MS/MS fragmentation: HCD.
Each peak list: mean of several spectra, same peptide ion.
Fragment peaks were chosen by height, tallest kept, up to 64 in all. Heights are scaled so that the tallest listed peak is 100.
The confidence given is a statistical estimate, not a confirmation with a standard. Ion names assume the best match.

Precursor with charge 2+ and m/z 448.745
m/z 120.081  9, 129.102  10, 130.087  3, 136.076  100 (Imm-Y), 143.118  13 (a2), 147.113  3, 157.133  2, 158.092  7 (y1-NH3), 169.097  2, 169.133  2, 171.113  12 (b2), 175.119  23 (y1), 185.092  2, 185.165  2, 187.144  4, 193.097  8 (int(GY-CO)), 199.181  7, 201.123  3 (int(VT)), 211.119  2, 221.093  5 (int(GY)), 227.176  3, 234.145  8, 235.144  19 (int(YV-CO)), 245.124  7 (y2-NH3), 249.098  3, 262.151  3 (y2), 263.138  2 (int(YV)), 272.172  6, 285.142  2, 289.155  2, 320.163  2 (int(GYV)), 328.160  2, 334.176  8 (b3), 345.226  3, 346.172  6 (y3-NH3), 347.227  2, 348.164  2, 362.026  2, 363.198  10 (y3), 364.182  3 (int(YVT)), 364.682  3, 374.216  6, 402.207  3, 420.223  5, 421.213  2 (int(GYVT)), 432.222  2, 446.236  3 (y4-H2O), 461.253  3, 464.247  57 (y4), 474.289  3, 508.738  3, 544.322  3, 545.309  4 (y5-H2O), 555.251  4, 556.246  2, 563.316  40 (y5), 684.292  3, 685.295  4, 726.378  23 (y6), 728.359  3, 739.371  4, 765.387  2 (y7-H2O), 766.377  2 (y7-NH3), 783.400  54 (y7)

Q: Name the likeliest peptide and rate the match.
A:
1) LGYVTTSR (almost certain, 99%)

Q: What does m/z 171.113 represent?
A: That peak, m/z 171.113, is b2: the first 2 residues (LG), charge 1+.